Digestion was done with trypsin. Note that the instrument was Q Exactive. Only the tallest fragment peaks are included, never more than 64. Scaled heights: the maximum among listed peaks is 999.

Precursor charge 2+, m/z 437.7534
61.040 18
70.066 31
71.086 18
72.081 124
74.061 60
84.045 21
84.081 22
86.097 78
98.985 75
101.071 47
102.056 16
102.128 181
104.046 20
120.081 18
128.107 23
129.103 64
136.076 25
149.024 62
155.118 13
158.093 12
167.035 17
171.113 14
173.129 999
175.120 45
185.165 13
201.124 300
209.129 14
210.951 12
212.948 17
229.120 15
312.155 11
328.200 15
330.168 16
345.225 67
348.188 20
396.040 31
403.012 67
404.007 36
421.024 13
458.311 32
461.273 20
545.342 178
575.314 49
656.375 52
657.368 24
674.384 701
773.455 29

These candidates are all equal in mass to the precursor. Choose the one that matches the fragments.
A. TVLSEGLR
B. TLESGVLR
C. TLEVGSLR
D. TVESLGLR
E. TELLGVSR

Final answer: D, TVESLGLR. Matched b and y ion counts: 5 for A, 2 for B, 2 for C, 8 for D and 2 for E.

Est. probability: 0.99
Matched peaks: 72.08 -> Imm-V; 74.06 -> a(1); 84.05 -> Imm-E-H2O; 86.10 -> Imm-L/I; 102.06 -> Imm-E; 158.09 -> y(1)-NH3; 171.11 -> LG internal; 173.13 -> a(2); 175.12 -> y(1); 201.12 -> b(2); 229.12 -> VE internal; 312.16 -> b(3)-H2O; 328.20 -> y(3)-NH3; 330.17 -> b(3); 345.23 -> y(3); 458.31 -> y(4); 545.34 -> y(5); 656.38 -> y(6)-H2O; 674.38 -> y(6); 773.46 -> y(7)